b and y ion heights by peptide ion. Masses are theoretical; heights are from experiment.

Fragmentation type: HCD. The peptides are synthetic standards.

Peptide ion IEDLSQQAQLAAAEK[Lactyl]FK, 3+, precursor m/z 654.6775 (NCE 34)
(147.1128 | 11) <y1>
(243.1339 | 29) <b2>
(294.1812 | 17) <y2>
(358.1609 | 42) <b3>
(471.2449 | 13) <b4>
(494.2973 | 32) <y3>
(558.2770 | 10) <b5>
(623.3399 | 31) <y4>
(686.3356 | 13) <b6>
(694.3770 | 62) <y5>
(765.4141 | 97) <y6>
(814.3941 | 24) <b7>
(836.4512 | 100) <y7>
(885.4312 | 15) <b8>
(949.5353 | 56) <y8>
(1013.4898 | 19) <b9>
(1077.5939 | 20) <y9>
(1126.5739 | 3) <b10>
(1148.6310 | 14) <y10>
(1276.6896 | 3) <y11>

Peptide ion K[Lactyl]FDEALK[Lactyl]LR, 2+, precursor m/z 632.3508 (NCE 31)
(175.1190 | 79) <y1>
(288.2030 | 35) <y2>
(348.1918 | 39) <b2>
(401.2451 | 10) <y6++>
(463.2187 | 20) <b3>
(488.3191 | 44) <y3>
(592.2613 | 2) <b4>
(601.4032 | 23) <y4>
(663.2985 | 2) <b5>
(672.4403 | 74) <y5>
(776.3825 | 55) <b6>
(801.4828 | 43) <y6>
(916.5098 | 100) <y7>
(976.4986 | 1) <b7>
(1063.5782 | 54) <y8>

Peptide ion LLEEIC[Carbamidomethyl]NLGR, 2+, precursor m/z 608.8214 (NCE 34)
(175.1190 | 12) <y1>
(227.1754 | 31) <b2>
(232.1404 | 10) <y2>
(310.1527 | 1) <y5++>
(345.2245 | 5) <y3>
(356.2180 | 7) <b3>
(366.6947 | 2) <y6++>
(459.2674 | 13) <y4>
(485.2606 | 6) <b4>
(552.2793 | 1) <y9++>
(619.2980 | 47) <y5>
(732.3821 | 36) <y6>
(861.4247 | 47) <y7>
(990.4673 | 100) <y8>
(1103.5514 | 16) <y9>

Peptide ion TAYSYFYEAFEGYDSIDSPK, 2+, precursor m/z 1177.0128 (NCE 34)
(147.1128 | 62) <y1>
(173.0921 | 67) <b2>
(244.1656 | 84) <y2>
(331.1976 | 100) <y3>
(336.1554 | 37) <b3>
(446.2245 | 50) <y4>
(646.3406 | 60) <y6>
(761.3676 | 29) <y7>
(981.4524 | 46) <y9>
(1257.5634 | 26) <y11>

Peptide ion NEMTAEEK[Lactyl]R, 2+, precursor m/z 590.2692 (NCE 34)
(175.1190 | 31) <y1>
(244.0928 | 66) <b2>
(375.1333 | 16) <b3>
(375.2350 | 27) <y2>
(403.2061 | 2) <y6++>
(476.1810 | 3) <b4>
(503.2133 | 4) <b8++>
(504.2776 | 24) <y3>
(633.3203 | 32) <y4>
(704.3574 | 55) <y5>
(805.4050 | 100) <y6>
(936.4455 | 89) <y7>
(1065.4882 | 3) <y8>

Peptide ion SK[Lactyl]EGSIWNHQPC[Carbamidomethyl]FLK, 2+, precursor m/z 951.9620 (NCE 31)
(147.1128 | 63) <y1>
(260.1969 | 42) <y2>
(288.1554 | 100) <b2>
(407.2653 | 16) <y3>
(417.1980 | 43) <b3>
(474.2195 | 18) <b4>
(561.2515 | 14) <b5>
(620.2913 | 15) <b10++>
(743.8666 | 6) <y12++>
(748.8330 | 12) <b12++>
(878.9092 | 6) <b14++>
(974.4578 | 4) <b8>
(1043.5092 | 2) <y8>
(1111.5167 | 16) <b9>
(1239.5753 | 34) <b10>
(1336.6281 | 1) <b11>
(1342.6725 | 3) <y10>
(1486.7260 | 12) <y12>
(1496.6587 | 2) <b12>

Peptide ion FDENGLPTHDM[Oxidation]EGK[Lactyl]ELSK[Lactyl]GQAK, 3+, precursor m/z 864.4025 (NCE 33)
(147.1128 | 50) <y1>
(218.1499 | 31) <y2>
(263.1026 | 87) <b2>
(392.1452 | 22) <b3>
(403.2299 | 73) <y4>
(563.2096 | 17) <b5>
(603.3461 | 39) <y5>
(690.3781 | 100) <y6>
(803.4622 | 71) <y7>
(859.4067 | 40) <y14++>
(932.5048 | 77) <y8>
(958.4569 | 94) <y16++>
(1189.6423 | 28) <y10>

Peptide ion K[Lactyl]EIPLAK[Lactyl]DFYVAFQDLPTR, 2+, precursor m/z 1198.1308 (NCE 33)
(175.1190 | 12) <y1>
(330.1660 | 100) <b2>
(373.2194 | 39) <y3>
(443.2500 | 57) <b3>
(486.3035 | 64) <y4>
(540.3028 | 6) <b4>
(601.3304 | 14) <y5>
(653.3868 | 3) <b5>
(724.4240 | 6) <b6>
(729.3890 | 15) <y6>
(876.4574 | 27) <y7>
(924.5400 | 3) <b7>
(947.4945 | 62) <y8>
(977.0095 | 12) <y16++>
(1033.5515 | 2) <y17++>
(1039.5670 | 1) <b8>
(1046.5629 | 36) <y9>
(1209.6262 | 39) <y10>
(1356.6947 | 47) <y11>
(1471.7216 | 60) <y12>
(1671.8376 | 39) <y13>
(1742.8748 | 34) <y14>
(1855.9589 | 7) <y15>
(1953.0116 | 53) <y16>

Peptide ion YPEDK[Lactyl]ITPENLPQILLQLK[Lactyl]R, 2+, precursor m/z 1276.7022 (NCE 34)
(175.1190 | 11) <y1>
(261.1234 | 11) <b2>
(375.2350 | 6) <y2>
(390.1660 | 9) <b3>
(488.3191 | 8) <y3>
(505.1929 | 19) <b4>
(616.3777 | 11) <y4>
(705.3090 | 30) <b5>
(729.4617 | 12) <y5>
(818.3931 | 15) <b6>
(842.5458 | 15) <y6>
(919.4407 | 7) <b7>
(955.6299 | 6) <y7>
(1083.6885 | 2) <y8>
(1180.7412 | 72) <y9>
(1259.5790 | 1) <b10>
(1293.8253 | 13) <y10>
(1372.6631 | 3) <b11>
(1407.8682 | 14) <y11>
(1536.9108 | 5) <y12>
(1633.9636 | 100) <y13>
(1735.0112 | 39) <y14>
(1848.0953 | 11) <y15>

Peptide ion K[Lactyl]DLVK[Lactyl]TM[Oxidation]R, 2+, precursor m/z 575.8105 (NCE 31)
(175.1190 | 58) <y1>
(316.1503 | 100) <b2>
(322.1544 | 14) <y2>
(361.6969 | 1) <y5++>
(415.2369 | 2) <b6++>
(418.2390 | 12) <y6++>
(423.2020 | 35) <y3>
(429.2344 | 100) <b3>
(528.3028 | 14) <b4>
(623.3181 | 43) <y4>
(722.3865 | 42) <y5>
(728.4189 | 4) <b5>
(835.4706 | 39) <y6>
(950.4976 | 32) <y7>
(976.5020 | 2) <b7>

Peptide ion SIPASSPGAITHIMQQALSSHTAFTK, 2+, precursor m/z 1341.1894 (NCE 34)
(147.1128 | 12) <y1>
(201.1234 | 39) <b2>
(298.1761 | 9) <b3>
(369.2133 | 38) <b4>
(395.2289 | 41) <y3>
(456.2453 | 10) <b5>
(466.2660 | 100) <y4>
(768.3887 | 10) <b9>
(1800.9061 | 48) <y16>